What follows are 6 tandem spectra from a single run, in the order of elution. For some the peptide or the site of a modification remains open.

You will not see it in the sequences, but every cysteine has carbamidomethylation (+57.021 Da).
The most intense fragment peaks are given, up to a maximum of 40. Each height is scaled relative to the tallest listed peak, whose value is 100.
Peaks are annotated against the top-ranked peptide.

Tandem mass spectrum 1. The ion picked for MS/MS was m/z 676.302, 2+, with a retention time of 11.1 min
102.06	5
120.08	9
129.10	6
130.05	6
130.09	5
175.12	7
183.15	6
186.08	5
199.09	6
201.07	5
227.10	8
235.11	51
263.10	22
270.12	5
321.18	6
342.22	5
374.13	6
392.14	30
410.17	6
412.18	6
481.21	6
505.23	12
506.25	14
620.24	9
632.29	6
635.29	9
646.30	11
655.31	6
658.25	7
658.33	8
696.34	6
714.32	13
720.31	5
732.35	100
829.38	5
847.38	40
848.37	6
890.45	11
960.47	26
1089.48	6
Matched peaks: 321.18 = y3; 506.25 = y5; 635.29 = y6; 732.35 = y7; 847.38 = y8; 960.47 = y9; 263.10 = b2; 392.14 = b3; 505.23 = b4; 129.10 = y1-H2O; 130.09 = y1-NH3; 829.38 = y8-H2O; 374.13 = b3-H2O; 235.11 = a2; 412.18 = internal-PEGQ; 102.06 = imm(E); 120.08 = imm(F)
Candidates:
#1 DFELDPEGQSSK [0.99]
Bond coverage: 7 of 11; Order not shown by the fragments: D1-F2, G8-Q9, S10-K12

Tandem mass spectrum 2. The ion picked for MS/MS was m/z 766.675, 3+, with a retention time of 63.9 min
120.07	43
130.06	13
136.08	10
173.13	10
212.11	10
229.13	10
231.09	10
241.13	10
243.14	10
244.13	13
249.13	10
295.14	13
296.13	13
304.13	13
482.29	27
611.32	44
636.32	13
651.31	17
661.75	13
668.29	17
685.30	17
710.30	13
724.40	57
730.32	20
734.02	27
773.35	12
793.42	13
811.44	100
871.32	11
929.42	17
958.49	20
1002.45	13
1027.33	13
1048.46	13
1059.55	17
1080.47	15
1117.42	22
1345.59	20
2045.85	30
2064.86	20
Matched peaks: 482.29 = y4; 611.32 = y5; 724.40 = y6; 811.44 = y7; 958.49 = y8; 1059.55 = y9; 636.32 = y11++; 793.42 = y7-H2O; 929.42 = b8-H3PO4; 661.75 = b11-H2O++; 734.02 = p-H3PO4+++
Candidates:
#1 VS[Phospho]DSWKEDPDTFSIELGHR [0.45]
#2 VSDS[Phospho]WKEDPDTFSIELGHR [0.45]
The peaks do not settle the modification site.

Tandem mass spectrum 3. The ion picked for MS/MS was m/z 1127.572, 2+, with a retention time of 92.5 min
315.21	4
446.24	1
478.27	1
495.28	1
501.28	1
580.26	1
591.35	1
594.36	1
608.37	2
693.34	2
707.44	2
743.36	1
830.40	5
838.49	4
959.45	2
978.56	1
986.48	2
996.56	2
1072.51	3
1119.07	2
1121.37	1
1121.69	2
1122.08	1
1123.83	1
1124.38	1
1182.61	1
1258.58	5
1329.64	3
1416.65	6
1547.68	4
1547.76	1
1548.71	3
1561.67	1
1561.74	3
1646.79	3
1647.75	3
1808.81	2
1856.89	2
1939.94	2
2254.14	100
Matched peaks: 315.21 = y3; 743.36 = y8; 830.40 = y9; 959.45 = y10; 1072.51 = y11; 1258.58 = y13; 1329.64 = y14; 1416.65 = y15; 1547.68 = y16; 1646.79 = y17; 1856.89 = y19; 495.28 = b5; 608.37 = b6; 707.44 = b7; 838.49 = b8; 996.56 = b10; 1182.61 = b12; 1939.94 = b20; 478.27 = b5-NH3; 591.35 = b6-NH3; 978.56 = b10-H2O; 1119.07 = p-NH3++; 2254.14 = p
Candidates:
#1 LGINPIVMSAGELESGNAGEPAK [0.99]
Bond coverage: 12 of 22; Order not shown by the fragments: L1-N4, G11-E12, G16-E20, P21-K23

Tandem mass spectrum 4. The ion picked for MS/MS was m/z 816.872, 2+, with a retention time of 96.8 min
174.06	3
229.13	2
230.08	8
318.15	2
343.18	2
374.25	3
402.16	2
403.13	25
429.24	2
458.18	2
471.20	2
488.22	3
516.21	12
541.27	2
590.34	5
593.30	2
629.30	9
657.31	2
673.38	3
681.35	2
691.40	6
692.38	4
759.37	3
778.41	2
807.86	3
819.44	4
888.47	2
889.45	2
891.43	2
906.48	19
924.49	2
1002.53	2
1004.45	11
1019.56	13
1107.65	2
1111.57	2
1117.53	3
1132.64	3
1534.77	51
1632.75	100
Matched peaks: 374.25 = y3; 1004.45 = y8; 1117.53 = y9; 174.06 = b1; 403.13 = b3; 516.21 = b4; 629.30 = b5; 590.34 = y5-H3PO4; 819.44 = y7-H3PO4; 906.48 = y8-H3PO4; 1019.56 = y9-H3PO4; 1132.64 = y10-H3PO4; 488.22 = a4; 807.86 = p-H2O++; 1632.75 = p
Candidates:
#1 [Acetyl]-MNDLLSQTFS[Phospho]ARK [0.80]
#2 [Acetyl]-MNDLLSQT[Phospho]FSARK [0.05]
The peaks do not settle the modification site.

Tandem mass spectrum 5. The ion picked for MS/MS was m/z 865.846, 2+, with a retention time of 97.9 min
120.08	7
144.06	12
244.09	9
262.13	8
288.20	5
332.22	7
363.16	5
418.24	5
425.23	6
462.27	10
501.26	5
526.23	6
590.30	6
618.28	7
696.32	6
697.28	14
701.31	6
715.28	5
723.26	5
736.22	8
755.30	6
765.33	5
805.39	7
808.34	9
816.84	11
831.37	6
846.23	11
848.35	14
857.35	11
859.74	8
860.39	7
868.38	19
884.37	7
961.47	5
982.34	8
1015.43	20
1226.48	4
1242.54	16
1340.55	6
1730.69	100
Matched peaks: 425.23 = y3; 1226.48 = y10; 1340.55 = y12; 808.34 = y15++; 244.09 = b3; 618.28 = b7; 765.33 = b8; 868.38 = y8-H3PO4; 1015.43 = y9-H3PO4; 1242.54 = y12-H3PO4; 590.30 = a7; 816.84 = p-H3PO4++; 857.35 = p-NH3++; 1730.69 = p; 120.08 = imm(F)
Candidates:
#1 DAGFGGLM[Oxidation]S[Phospho]TASDMFK [0.90]
Bond coverage: 7 of 15; Order not shown by the fragments: A2-G3, S9-D13, M14-K16

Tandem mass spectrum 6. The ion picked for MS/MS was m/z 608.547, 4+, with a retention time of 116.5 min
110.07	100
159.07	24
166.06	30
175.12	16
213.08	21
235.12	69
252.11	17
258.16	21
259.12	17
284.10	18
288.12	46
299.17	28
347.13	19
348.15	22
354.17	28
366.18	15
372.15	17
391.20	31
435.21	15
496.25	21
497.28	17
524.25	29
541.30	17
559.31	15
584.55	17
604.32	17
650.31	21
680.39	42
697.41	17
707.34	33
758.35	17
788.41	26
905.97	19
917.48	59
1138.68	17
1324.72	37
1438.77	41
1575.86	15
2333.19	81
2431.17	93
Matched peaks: 175.12 = y1; 258.16 = y4++; 159.07 = b2; 288.12 = b3; 524.25 = b5; 758.35 = b7; 697.41 = y6-H3PO4; 1138.68 = y11-H3PO4; 1324.72 = y13-H3PO4; 1438.77 = y14-H3PO4; 1575.86 = y15-H3PO4; 788.41 = y15-H3PO4++; 496.25 = a5; 2431.17 = p; 366.18 = internal-EVH; 372.15 = internal-NGEA; 110.07 = imm(H)
Candidates:
#1 TGEVHPHHNGEALSGILS[Phospho]PSRR [0.70]
#2 TGEVHPHHNGEALS[Phospho]GILSPSRR [0.15]
The peaks do not settle the modification site.

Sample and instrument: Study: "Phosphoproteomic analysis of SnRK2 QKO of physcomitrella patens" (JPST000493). The study looks for phosphoproteins that act downstream of SnRK2 protein kinases in abscisic acid (ABA) signalling in the moss Physcomitrella patens. Phosphoproteomes of a SnRK2 quadruple knockout mutant were measured by label-free LC-MS/MS, presumably alongside wild type. Digest: trypsin. Recorded on TripleTOF 5600.